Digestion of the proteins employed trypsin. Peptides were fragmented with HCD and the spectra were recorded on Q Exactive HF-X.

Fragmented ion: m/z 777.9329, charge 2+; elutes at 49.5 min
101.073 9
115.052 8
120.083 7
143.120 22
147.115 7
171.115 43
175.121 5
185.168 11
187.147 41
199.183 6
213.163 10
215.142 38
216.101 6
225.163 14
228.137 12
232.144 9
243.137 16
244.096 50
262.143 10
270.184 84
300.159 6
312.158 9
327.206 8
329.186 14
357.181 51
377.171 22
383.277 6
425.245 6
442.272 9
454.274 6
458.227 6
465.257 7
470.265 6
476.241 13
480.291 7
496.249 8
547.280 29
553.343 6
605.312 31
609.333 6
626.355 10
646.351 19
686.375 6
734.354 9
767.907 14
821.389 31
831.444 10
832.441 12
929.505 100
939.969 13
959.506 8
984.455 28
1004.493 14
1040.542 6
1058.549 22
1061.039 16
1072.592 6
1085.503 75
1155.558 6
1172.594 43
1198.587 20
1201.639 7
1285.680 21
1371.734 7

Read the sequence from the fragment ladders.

Converting the precursor at m/z 777.9329 (2+) to neutral mass gives 1553.851 Da.

For the y series, read from the C-terminus and start from water plus a proton (19.018):
y1 147.115: +128.097 = K
y2 262.143: +115.028 = D
y3 377.171: +115.028 = D
y4 476.241: +99.070 = V
y5 547.280: +71.039 = A
y6 646.351: +99.071 = V
y? 929.505: +283.154 = residues left unassigned
y? 1058.549: +129.044 = E
y? 1172.594: +114.045 = N
y? 1285.680: +113.086 = L/I
MH+ minus the last y ion: 269.18 = possibly L/I + R

Reading the b ions from the N-terminus, with a proton (1.007) as the start:
b2 171.115: +170.108 = possibly A + V, or G + L/I
b3 270.184: +99.069 = V
b? 626.355: +356.171 = residues left unassigned

Partial sequence: [170.108]VLNE[283.154]VAVDDK. Leu and Ile weigh the same, so both are written L.

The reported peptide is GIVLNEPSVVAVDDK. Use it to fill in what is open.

The gap of 170.108 is GI, calculated 170.106.
The gap of 283.154 is PSV, calculated 283.153.
Whole peptide: calculated 1553.830 Da, measured 1553.851.

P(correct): 99%
Assignments:
147.115: y1
262.143: y2
377.171: y3
476.241: y4
547.280: y5
646.351: y6
929.505: y9
465.257: y9 2+
1058.549: y10
1172.594: y11
1285.680: y12
171.115: b2
270.184: b3
626.355: b6
458.227: y4-H2O
1040.542: y10-H2O
1155.558: y11-NH3
480.291: b5-NH3
609.333: b6-NH3
143.120: a2
185.168: internal-IV-CO
213.163: internal-IV
216.101: internal-NE-CO
228.137: internal-LN
244.096: internal-NE
327.206: internal-VLN
357.181: internal-LNE
454.274: internal-PSVVA
553.343: internal-PSVVAV